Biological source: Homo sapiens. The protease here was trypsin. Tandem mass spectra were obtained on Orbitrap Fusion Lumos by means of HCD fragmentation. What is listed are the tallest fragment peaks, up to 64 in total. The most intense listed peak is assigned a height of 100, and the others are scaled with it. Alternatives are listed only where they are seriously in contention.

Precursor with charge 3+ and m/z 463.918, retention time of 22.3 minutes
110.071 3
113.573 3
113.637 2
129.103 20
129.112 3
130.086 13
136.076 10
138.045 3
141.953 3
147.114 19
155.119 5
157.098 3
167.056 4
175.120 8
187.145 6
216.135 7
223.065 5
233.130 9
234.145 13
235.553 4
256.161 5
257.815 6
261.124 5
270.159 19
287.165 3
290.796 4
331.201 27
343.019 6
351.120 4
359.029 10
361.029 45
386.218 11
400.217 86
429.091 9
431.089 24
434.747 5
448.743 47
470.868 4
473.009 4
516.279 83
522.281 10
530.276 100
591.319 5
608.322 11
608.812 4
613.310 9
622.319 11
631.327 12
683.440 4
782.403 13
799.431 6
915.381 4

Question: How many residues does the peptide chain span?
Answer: Residue count: 11.

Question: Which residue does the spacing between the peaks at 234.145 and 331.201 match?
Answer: They sit 97.056 apart, and that matches proline (P) (residue mass 97.053).

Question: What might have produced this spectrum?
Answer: RRPQ[+0.9840]PYPYPSK
How sure: 98%

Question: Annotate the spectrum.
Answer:
147.11	y1+ +K
234.15	y2+ +S
331.20	y3+ +P
591.32	y5+ +PY
270.16	b4++
799.43	b6+ +PY
400.22	b6++
448.74	b7++ +P
530.28	b8++ +Y
622.32	b10++ +PS
129.10	y1-H2O+
130.09	y1-NH3+
216.14	y2-H2O+
157.10	y3-H2O++
608.32	y10-H2O++
608.81	y10-NH3++
522.28	b4-NH3+
782.40	b6-NH3+
613.31	b10-H2O++
129.11	a1+
233.13	int(PY-CO)
261.12	int(PY)
136.08	imm Y

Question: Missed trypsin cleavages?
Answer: Number missed: 1, directly after R1.

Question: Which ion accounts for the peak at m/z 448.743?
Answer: The m/z 448.743 peak is b7++, meaning the first 7 residues (RRPQPYP), charge 2+.

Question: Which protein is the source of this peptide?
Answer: Thioredoxin-related transmembrane protein 1 (TMX1, Q9H3N1), residues 212 to 222.

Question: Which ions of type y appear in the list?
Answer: y1, y2, y3 and y5.